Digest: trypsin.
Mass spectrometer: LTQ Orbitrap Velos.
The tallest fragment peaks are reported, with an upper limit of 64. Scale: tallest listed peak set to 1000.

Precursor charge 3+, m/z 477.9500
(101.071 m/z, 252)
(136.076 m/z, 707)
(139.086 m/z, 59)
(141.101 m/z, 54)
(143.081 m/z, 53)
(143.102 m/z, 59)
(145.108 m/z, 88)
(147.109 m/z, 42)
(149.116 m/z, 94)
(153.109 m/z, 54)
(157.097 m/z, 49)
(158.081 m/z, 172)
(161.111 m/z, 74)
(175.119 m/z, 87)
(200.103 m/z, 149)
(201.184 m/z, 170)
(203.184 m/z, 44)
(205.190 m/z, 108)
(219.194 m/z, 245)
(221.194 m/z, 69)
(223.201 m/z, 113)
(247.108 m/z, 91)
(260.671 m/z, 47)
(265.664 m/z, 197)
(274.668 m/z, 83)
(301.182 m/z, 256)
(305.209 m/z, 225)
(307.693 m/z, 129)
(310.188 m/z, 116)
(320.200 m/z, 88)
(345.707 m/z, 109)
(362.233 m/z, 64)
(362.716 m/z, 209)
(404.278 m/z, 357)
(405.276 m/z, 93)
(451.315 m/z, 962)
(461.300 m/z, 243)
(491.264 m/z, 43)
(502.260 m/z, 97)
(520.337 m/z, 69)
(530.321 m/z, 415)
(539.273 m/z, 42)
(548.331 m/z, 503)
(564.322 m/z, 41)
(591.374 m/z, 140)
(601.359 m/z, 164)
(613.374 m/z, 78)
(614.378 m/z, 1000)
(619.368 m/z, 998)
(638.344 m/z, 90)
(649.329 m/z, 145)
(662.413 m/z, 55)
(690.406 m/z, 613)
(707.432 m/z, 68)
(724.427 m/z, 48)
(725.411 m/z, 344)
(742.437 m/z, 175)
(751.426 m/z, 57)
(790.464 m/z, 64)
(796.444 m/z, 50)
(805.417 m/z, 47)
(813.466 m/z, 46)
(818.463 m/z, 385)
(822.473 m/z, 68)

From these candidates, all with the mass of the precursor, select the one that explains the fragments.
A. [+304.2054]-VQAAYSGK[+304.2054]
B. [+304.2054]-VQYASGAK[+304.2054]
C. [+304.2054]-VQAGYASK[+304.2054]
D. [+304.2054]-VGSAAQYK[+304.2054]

Selected: D, [+304.2054]-VGSAAQYK[+304.2054].

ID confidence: almost certain, 99%
Peak labels: 451.315 y1 | 614.378 y2 | 307.693 y2 2+ | 742.437 y3 | 813.466 y4 | 404.278 b1 | 461.300 b2 | 548.331 b3 | 619.368 b4 | 690.406 b5 | 818.463 b6 | 724.427 y3-H2O | 725.411 y3-NH3 | 796.444 y4-NH3 | 530.321 b3-H2O | 601.359 b4-H2O | 520.337 a3 | 591.374 a4 | 662.413 a5 | 790.464 a6 | 143.081 int. AA | 200.103 int. AQ | 101.071 imm Q | 136.076 imm Y | 305.209 intact tag